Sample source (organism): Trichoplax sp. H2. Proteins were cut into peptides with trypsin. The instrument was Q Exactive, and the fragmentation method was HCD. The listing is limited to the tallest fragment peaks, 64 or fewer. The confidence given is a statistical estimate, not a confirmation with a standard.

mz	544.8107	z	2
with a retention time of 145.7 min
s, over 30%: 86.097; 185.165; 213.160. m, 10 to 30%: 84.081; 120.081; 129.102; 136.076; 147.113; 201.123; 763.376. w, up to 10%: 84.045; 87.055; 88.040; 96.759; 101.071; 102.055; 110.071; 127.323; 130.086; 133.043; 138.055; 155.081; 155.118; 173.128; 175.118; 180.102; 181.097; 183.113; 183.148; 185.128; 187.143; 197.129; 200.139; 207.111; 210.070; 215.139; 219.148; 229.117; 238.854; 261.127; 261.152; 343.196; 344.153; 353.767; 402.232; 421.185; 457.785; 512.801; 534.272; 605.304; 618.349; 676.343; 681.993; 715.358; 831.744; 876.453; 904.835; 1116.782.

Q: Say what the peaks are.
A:
* 147.113 = y1
* 261.152 = y2
* 421.185 = y3
* 534.272 = y4
* 605.304 = y5
* 676.343 = y6
* 763.376 = y7
* 876.453 = y8
* 213.160 = b2
* 129.102 = y1-H2O
* 130.086 = y1-NH3
* 185.165 = a2
* 173.128 = int. LS-CO
* 183.113 = int. LS-H2O
* 185.128 = int. AI
* 201.123 = int. LS
* 343.196 = int. LSAA
* 84.081 = K-NH3 immonium
* 86.097 = L/I immonium
* 87.055 = N immonium
* 133.043 = C(cam) immonium

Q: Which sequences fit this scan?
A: VLLSAAIC[+57.0215]NK - confident, 99%

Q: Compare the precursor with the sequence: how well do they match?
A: The error is +0.8 ppm, given a calculated m/z of 544.8103.

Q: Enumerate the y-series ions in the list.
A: y1, y2, y3, y4, y5, y6, y7 and y8.